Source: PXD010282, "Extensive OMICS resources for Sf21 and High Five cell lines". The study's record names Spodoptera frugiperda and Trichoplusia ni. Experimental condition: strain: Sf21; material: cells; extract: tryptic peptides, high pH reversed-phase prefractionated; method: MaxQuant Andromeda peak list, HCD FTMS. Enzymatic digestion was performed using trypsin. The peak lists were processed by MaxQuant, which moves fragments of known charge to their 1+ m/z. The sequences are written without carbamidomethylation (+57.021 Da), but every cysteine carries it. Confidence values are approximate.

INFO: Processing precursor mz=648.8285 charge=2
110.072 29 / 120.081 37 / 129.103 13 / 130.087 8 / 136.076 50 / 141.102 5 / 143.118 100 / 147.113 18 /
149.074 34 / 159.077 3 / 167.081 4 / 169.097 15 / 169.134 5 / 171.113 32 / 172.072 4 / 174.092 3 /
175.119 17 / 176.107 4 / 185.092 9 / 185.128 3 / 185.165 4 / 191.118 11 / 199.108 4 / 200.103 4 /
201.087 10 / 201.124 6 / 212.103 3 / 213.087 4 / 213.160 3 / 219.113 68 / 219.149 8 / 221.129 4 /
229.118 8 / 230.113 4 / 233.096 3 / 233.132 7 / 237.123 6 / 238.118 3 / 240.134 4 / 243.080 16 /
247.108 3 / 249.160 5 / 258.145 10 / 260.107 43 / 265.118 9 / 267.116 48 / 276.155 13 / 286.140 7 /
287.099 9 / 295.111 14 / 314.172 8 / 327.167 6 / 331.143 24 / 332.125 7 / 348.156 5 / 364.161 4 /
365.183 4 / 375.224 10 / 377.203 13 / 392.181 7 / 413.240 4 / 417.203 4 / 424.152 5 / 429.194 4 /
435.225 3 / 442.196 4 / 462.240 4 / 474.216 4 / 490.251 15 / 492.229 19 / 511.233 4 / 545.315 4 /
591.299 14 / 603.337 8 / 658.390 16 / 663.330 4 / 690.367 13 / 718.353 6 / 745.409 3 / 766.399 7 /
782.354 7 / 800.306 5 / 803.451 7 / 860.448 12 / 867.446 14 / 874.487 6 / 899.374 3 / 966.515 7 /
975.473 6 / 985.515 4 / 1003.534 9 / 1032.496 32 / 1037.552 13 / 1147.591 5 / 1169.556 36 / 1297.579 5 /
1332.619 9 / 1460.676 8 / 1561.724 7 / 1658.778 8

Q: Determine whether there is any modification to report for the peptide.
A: Modifications to report: none.

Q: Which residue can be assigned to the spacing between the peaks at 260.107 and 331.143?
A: Gap: 71.036 | Match: alanine (A) | Residue mass: 71.037

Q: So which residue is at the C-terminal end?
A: Lysine, K.

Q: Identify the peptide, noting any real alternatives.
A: MQAVTYIDVEK
Probability: 0.99

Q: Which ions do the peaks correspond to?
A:
ion	m/z
y1	147.113
y2	276.155
y3	375.224
y4	490.251
y5	603.337
y6	766.399
y7	867.446
y8	966.515
y9	1037.552
b2	260.107
b3	331.143
y1-18	129.103
y1-17	130.087
y2-18	258.145
y10-18	1147.591
b2-17	243.080
YID internal	392.181
AVTY internal	435.225
imm. Y	136.076

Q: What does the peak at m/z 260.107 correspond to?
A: The ion observed at m/z 260.107 is b2. It represents the first 2 residues (MQ), charge 1+.

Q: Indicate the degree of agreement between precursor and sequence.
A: By calculation the m/z is 648.8288, which means an error of -0.5 ppm.

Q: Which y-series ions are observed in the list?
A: y1, y2, y3, y4, y5, y6, y7, y8 and y9.